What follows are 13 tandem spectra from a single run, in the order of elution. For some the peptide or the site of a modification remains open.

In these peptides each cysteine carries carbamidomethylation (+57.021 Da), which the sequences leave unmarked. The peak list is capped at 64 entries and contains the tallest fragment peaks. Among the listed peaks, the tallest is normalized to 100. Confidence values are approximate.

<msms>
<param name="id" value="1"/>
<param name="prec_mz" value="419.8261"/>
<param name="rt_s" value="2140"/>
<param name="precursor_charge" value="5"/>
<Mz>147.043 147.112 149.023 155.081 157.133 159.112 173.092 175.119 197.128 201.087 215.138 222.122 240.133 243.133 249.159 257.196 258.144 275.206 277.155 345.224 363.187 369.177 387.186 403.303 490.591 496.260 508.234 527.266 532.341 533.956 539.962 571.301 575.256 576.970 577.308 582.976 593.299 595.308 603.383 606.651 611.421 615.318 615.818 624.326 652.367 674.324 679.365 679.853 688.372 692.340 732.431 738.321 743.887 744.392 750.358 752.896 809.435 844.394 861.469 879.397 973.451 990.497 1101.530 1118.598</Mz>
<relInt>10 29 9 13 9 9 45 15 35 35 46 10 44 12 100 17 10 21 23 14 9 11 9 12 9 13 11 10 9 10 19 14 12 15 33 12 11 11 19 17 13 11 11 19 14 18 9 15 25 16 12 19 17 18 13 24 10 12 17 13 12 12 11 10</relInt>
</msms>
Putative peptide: no confident match

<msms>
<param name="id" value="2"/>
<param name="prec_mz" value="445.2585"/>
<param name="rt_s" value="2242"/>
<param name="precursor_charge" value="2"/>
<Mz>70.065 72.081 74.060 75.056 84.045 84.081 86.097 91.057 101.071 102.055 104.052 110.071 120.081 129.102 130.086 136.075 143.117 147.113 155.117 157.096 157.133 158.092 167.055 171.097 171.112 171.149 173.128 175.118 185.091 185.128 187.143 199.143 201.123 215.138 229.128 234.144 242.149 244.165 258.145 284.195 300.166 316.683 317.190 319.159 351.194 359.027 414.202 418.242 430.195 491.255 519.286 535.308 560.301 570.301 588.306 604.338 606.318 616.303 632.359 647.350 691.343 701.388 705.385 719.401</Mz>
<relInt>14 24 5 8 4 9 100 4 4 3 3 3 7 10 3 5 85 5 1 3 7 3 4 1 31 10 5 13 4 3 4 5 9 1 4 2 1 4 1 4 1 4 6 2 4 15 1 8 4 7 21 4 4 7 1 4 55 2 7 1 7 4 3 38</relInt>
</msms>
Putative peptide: GILSTTAAR
Conf.: 95%
Runners-up: none in contention
Mods: none
Explained peaks: 74.060 [imm. T] | 86.097 [imm. L/I] | 143.117 [a(2)] | 158.092 [y(1)-NH3] | 171.112 [b(2)] | 173.128 [internal LS-CO] | 175.118 [y(1)] | 201.123 [internal LS] | 229.128 [y(2)-NH3] | 284.195 [b(3)] | 300.166 [y(3)-NH3] | 317.190 [y(3)] | 418.242 [y(4)] | 519.286 [y(5)] | 588.306 [y(6)-H2O] | 606.318 [y(6)] | 701.388 [y(7)-H2O] | 719.401 [y(7)]

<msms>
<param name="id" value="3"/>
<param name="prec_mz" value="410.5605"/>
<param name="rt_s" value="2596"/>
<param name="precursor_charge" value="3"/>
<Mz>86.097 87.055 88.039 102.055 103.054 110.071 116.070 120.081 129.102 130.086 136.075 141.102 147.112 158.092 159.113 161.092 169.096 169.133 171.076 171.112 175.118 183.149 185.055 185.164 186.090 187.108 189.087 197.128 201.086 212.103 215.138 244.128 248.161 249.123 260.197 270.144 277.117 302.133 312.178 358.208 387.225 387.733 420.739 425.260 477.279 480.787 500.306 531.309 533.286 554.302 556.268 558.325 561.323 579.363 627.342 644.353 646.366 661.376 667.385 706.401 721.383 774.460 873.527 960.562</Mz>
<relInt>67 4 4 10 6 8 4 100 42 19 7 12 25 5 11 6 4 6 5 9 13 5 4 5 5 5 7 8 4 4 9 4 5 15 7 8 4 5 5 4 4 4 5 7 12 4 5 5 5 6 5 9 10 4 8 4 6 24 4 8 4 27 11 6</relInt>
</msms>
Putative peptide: KDPNTLAETLK
Conf.: 65%
Runners-up: none in contention
Explained peaks: 86.097 [imm. L/I] | 87.055 [imm. N] | 88.039 [imm. D] | 102.055 [imm. E] | 129.102 [y(1)-H2O] | 130.086 [y(1)-NH3] | 147.112 [y(1)] | 244.128 [b(2)] | 260.197 [y(2)] | 302.133 [internal AET] | 533.286 [b(10)-H2O++] | 556.268 [b(5)] | 561.323 [y(5)]
Probably mixed in: APTSVLFRPNK (3+), giving 169.096 [b(2)] | 270.144 [b(3)] | 358.208 [y(3)] | 661.376 [y(5)] | 774.460 [y(6)] | 873.527 [y(7)] | 960.562 [y(8)]

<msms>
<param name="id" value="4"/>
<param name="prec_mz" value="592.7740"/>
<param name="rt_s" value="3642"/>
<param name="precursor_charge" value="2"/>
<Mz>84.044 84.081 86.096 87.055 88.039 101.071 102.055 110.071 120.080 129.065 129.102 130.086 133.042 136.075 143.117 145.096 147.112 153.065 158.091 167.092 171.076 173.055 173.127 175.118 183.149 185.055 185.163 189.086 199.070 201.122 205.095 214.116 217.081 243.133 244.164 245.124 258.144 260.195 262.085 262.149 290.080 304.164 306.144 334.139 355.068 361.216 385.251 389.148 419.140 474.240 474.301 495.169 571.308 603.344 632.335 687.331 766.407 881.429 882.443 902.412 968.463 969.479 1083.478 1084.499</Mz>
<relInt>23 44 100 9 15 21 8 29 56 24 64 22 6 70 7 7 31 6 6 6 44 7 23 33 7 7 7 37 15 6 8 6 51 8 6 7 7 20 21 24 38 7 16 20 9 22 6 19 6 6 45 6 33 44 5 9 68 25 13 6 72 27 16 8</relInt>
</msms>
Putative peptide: none found

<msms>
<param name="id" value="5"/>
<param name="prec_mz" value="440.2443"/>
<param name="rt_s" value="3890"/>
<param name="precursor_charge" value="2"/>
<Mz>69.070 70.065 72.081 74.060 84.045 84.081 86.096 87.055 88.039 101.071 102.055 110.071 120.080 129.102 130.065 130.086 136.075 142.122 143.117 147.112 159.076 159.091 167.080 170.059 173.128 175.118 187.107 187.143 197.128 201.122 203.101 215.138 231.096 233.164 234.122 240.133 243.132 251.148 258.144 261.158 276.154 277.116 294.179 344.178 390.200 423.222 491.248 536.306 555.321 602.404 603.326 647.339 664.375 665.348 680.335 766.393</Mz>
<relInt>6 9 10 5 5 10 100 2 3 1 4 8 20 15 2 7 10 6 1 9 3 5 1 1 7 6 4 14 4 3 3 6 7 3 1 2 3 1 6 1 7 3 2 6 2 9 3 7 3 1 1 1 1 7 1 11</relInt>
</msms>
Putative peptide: ITELFEK
Conf.: 95%
Runners-up: none in contention
Mods: none
Explained peaks: 74.060 [imm. T] | 84.045 [imm. E-H2O] | 84.081 [imm. K-NH3] | 86.096 [imm. L/I] | 102.055 [imm. E] | 120.080 [imm. F] | 129.102 [y(1)-H2O] | 130.086 [y(1)-NH3] | 147.112 [y(1)] | 187.143 [a(2)] | 197.128 [b(2)-H2O] | 203.101 [internal TE-CO] | 215.138 [b(2)] | 231.096 [internal TE] | 233.164 [internal LF-CO] | 243.132 [internal EL] | 258.144 [y(2)-H2O] | 261.158 [internal LF] | 276.154 [y(2)] | 277.116 [internal FE] | 344.178 [b(3)] | 390.200 [internal ELF] | 423.222 [y(3)] | 491.248 [internal TELF] | 536.306 [y(4)] | 647.339 [y(5)-H2O] | 665.348 [y(5)] | 766.393 [y(6)]

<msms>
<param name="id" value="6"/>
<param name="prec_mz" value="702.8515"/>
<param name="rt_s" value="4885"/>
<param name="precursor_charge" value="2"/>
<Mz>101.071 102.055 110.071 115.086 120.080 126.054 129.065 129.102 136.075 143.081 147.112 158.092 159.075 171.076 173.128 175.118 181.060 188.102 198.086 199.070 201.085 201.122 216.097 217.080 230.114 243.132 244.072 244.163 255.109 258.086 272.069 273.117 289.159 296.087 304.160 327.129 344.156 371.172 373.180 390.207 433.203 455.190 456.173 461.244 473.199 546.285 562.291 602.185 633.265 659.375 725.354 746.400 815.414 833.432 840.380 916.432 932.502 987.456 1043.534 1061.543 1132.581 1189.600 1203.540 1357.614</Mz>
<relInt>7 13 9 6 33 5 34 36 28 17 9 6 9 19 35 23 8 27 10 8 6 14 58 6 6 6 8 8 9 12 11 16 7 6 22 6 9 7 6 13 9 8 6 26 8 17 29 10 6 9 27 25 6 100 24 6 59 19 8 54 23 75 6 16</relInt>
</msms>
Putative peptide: unknown

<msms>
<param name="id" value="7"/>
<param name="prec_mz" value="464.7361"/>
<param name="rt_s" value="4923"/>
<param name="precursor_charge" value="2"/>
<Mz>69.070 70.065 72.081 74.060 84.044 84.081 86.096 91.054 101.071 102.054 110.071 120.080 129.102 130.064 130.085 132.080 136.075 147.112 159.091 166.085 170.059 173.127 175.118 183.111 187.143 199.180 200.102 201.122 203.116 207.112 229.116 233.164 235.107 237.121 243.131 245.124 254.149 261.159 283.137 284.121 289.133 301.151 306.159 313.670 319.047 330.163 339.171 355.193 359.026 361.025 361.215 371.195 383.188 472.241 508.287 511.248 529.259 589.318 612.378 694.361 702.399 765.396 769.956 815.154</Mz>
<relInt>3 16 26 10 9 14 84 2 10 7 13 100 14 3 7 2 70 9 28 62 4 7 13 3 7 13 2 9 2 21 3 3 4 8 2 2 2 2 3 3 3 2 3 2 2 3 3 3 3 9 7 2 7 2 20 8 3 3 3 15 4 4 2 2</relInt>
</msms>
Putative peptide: YAWFVSR
Conf.: 85%
Runners-up: none in contention
Mods: none
Explained peaks: 72.081 [imm. V] | 120.080 [imm. F] | 136.075 [imm. Y] | 159.091 [imm. W] | 175.118 [y(1)] | 207.112 [a(2)] | 235.107 [b(2)] | 245.124 [y(2)-NH3] | 339.171 [y(5)-NH3++] | 361.215 [y(3)] | 508.287 [y(4)] | 694.361 [y(5)] | 765.396 [y(6)]

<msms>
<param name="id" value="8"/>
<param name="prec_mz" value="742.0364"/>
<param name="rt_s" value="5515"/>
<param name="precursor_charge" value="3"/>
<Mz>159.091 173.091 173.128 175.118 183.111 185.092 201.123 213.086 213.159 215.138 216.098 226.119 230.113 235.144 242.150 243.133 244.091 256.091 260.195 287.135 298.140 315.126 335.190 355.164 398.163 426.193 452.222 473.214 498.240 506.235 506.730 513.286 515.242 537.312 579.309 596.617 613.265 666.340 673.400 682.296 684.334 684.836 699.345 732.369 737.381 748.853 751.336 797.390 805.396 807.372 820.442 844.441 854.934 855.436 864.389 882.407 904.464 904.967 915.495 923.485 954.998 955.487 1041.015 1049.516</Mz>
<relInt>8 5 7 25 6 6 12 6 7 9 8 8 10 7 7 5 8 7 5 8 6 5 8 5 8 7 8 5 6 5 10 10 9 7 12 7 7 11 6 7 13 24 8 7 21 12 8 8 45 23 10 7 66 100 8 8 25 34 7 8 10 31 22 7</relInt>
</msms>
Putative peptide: no peptide assigned

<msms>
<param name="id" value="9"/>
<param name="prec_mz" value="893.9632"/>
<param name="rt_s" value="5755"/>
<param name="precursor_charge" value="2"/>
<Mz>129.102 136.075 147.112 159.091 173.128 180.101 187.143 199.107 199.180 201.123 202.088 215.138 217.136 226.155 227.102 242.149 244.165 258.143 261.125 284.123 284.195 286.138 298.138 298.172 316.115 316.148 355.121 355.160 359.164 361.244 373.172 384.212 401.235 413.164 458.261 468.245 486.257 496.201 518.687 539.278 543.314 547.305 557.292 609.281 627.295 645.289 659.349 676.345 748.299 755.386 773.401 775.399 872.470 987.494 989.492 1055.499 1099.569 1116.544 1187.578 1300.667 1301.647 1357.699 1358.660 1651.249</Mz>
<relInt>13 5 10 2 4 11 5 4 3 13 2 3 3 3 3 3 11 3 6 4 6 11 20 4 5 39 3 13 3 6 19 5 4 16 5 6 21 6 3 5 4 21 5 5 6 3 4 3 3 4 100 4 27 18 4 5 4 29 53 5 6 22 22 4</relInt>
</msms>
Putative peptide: none found

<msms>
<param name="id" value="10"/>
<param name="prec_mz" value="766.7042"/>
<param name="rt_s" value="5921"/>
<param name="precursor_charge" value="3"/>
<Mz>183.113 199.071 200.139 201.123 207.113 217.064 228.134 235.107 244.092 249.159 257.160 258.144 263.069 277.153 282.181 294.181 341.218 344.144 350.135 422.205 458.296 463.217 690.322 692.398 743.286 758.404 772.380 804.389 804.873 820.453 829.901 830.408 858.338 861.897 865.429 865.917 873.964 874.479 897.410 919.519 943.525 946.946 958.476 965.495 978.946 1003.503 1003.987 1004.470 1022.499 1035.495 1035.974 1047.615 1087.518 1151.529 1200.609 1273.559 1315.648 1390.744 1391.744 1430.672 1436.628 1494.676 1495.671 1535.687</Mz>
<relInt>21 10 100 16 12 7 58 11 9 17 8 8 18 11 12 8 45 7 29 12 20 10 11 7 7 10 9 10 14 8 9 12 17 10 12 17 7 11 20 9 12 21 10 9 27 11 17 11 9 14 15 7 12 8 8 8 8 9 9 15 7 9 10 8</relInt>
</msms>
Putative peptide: unidentified

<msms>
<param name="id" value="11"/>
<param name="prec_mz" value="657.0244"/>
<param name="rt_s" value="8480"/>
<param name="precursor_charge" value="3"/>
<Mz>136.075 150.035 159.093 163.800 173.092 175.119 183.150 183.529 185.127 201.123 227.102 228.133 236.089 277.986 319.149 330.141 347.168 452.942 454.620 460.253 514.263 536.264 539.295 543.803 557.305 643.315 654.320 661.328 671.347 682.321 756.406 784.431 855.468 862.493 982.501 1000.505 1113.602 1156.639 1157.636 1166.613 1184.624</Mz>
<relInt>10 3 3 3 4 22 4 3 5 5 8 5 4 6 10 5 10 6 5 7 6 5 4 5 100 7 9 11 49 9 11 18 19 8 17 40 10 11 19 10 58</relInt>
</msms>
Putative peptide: no confident match

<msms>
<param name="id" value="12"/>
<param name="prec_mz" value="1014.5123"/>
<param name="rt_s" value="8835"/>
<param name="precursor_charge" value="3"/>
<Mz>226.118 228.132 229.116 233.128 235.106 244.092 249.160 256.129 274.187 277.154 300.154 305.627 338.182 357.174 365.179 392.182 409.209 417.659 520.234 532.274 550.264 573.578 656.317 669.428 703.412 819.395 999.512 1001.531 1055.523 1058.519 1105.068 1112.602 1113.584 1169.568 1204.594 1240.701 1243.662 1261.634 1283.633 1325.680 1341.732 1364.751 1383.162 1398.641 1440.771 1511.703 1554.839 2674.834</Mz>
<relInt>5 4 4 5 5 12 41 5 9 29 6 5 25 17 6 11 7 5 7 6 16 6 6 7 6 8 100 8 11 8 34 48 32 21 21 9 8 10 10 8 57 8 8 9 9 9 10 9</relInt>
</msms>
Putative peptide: not identified

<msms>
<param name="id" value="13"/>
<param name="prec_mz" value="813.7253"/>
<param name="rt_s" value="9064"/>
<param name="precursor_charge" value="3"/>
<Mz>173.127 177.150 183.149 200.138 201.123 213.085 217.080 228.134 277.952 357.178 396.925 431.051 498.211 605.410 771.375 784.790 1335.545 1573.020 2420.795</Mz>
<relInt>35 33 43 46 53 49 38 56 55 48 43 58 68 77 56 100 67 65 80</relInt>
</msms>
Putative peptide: not identified

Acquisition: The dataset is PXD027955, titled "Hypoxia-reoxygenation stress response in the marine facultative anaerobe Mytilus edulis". The sample is from Mytilus edulis. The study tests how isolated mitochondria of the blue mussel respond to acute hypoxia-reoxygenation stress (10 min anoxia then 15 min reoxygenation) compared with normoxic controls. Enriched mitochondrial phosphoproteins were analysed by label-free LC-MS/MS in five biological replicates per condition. Recorded for this sample: material: digestive gland mitochondria; extract: phosphoprotein enrichment; treatment: normoxic control. Digested with trypsin. The mass spectrometer was Q Exactive.